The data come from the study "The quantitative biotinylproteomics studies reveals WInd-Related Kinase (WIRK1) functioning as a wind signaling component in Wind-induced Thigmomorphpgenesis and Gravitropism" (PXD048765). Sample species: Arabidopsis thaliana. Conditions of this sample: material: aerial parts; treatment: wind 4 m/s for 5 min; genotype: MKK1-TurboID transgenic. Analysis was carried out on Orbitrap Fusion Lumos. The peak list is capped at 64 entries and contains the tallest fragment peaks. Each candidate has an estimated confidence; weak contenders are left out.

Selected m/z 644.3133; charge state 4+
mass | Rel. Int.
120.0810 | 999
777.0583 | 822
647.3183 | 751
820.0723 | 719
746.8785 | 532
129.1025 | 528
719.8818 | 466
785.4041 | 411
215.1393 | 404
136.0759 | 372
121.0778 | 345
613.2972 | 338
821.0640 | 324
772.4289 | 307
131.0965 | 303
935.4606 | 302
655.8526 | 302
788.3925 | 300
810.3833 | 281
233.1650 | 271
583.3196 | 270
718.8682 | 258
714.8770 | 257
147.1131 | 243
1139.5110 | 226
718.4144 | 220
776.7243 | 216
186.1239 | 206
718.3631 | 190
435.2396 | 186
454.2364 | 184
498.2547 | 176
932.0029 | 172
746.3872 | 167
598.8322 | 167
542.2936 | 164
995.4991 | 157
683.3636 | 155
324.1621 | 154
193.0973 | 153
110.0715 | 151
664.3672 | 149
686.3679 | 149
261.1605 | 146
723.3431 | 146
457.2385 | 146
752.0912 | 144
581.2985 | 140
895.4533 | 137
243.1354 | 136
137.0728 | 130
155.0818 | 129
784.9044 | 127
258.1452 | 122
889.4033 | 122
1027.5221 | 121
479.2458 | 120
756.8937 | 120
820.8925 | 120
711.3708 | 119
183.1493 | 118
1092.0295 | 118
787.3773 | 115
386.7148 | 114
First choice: IFFHGWFM[Oxidation]GPLTEGKYPDIM[Oxidation]R
Confidence: very high
Mods: oxidation on M8 and oxidation on M20; Monoisotopic mass: 2573.2236 Da; Precursor error: +0.2 ppm; Matched intensity: 45%; Backbone bonds with an ion: 11 of 20; Source protein: Myrosinase 1 (TGG1, P37702); Protein positions: 298-318; Species: Arabidopsis thaliana; Residues whose order the peaks leave open: F3-W6, P10-L11, T12-E13, G14-K15, P17-D18, I19-R21
Matched peaks:
H immonium 110.0715
F immonium 120.0810
Y immonium 136.0759
a2+ 233.1650
b2+ 261.1605
y5++ 324.1621
y3+ 435.2396
y12+++ 479.2458
y8++ 498.2547
y10-CH4SO++ 581.2985
y5-CH4SO+ 583.3196
y10++ 613.2972
y5+ 647.3183
y12-CH4SO++ 686.3679
y13-CH4SO++ 714.8770
y12++ 718.3631
y12++ isotope 718.8682
y6-CH4SO+ 746.3872
y13++ 746.8785
b6+ 788.3925
y6+ 810.3833
y20+++ 821.0640
b7+ 935.4606
y8+ 995.4991
b9+ 1139.5110